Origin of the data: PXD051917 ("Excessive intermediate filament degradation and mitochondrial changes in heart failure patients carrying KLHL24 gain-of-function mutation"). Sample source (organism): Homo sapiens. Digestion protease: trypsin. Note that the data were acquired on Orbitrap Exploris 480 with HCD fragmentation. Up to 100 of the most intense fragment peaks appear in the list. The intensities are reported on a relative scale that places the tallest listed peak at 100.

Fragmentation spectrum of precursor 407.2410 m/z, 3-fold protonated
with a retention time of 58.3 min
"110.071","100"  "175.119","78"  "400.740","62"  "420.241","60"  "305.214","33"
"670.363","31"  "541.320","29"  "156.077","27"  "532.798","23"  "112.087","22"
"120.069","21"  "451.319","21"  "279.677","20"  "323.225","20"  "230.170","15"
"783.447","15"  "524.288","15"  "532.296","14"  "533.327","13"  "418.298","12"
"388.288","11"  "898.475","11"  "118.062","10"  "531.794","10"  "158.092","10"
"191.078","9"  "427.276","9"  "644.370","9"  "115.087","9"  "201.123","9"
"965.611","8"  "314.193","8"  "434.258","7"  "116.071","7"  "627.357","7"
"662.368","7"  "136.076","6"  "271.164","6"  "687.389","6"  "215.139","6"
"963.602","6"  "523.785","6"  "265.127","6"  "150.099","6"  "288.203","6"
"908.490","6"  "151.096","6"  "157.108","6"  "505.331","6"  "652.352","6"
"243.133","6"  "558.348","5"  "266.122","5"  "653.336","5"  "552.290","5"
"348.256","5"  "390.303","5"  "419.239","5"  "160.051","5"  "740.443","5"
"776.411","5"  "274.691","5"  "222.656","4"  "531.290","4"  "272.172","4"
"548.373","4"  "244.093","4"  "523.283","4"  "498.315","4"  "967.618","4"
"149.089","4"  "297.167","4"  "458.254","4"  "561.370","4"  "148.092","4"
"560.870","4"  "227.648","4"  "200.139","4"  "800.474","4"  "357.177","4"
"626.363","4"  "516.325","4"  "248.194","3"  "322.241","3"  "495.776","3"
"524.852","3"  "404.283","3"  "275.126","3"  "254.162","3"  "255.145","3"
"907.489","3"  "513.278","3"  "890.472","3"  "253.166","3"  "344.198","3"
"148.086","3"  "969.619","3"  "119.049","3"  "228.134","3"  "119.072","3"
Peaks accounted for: 175.12: y1, 400.74: y6 2+, 420.24: b1, 305.21: tag ion, 670.36: y5-NH3, 541.32: y4-NH3, 112.09: immonium R-NH3, 279.68: y4 2+, 783.45: y6-NH3, 533.33: b2, 158.09: y1-NH3, 427.28: y3-NH3, 314.19: y2-NH3, 662.37: b3, 271.16: y4-NH3 2+, 687.39: y5, 157.11: y1-H2O, 505.33: a2, 558.35: y4, 776.41: b4, 222.66: y3 2+, 800.47: y6, 357.18: int. IEN, 513.28: int. ENLR, 344.20: y5 2+
Peptide candidates:
- (+304.21)-DIENLRR (prob. 99%)
Modifications: a TMTpro tag on the N-terminus | Theoretical neutral mass: 1218.7005 Da | Mass error: +0.5 ppm | Organism: Homo sapiens | Precursor neutral mass: 1218.701 Da | Order not fixed by the main ion series: L5-R6